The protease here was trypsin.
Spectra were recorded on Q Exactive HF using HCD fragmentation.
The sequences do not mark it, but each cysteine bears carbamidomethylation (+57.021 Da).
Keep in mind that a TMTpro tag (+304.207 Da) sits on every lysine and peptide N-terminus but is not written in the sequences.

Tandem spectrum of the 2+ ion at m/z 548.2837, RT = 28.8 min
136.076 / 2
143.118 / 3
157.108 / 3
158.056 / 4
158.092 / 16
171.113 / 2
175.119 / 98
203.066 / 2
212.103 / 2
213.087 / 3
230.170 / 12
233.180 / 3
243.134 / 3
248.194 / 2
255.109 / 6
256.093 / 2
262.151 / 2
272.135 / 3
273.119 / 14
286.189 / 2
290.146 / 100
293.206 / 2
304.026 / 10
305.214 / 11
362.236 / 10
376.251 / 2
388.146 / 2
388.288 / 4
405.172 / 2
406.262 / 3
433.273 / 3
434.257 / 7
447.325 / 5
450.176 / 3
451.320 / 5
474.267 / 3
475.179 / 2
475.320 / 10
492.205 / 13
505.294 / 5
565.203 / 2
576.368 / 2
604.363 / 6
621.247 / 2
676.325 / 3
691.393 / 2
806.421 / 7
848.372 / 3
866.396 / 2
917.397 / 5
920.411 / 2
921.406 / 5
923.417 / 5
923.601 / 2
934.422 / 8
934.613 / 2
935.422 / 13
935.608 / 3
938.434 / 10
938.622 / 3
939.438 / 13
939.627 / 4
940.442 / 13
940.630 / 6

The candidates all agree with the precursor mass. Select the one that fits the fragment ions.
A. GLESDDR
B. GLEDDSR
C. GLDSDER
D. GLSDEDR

A. Matched b and y fragment ions: 10 for A, 7 for B, 4 for C and 6 for D.

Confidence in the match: 99%
Fragment ions: 157.108 (y1-H2O), 158.092 (y1-NH3), 175.119 (y1), 203.066 (int SD), 243.134 (int LE), 272.135 (y2-H2O), 273.119 (y2-NH3), 290.146 (y2), 305.214 (tag ion), 362.236 (b1), 388.146 (y3-NH3), 405.172 (y3), 447.325 (a2), 475.179 (y4-NH3), 475.320 (b2), 492.205 (y4), 576.368 (a3), 604.363 (b3), 621.247 (y5), 691.393 (b4), 806.421 (b5)